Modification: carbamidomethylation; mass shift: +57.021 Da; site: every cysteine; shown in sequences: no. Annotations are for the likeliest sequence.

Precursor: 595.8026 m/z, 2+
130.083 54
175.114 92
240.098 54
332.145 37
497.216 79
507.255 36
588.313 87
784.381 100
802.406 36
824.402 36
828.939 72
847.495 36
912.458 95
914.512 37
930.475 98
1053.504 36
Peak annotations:
784.381 → b6-H2O
802.406 → b6
930.475 → y7
Plausible peptides:
  M(ox)LQHYLQNK (very likely)
Molecular formula: C52H83N15O15S
Calculated monoisotopic mass: 1189.5914 Da
Precursor error: -0.6 ppm
Explained intensity: 24%
Bond coverage: 2 of 8
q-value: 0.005
Order taken from the database: M1-L2, Q3-L6, Q7-K9

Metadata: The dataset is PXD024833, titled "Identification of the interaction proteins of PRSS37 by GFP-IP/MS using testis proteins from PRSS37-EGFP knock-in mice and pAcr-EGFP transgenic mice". Taxon: Mus musculus. The sample: material: testis; genotype: pAcr-EGFP transgenic; extract: anti-GFP immunoprecipitation. The digest was prepared with trypsin. These spectra were measured on TripleTOF 5600.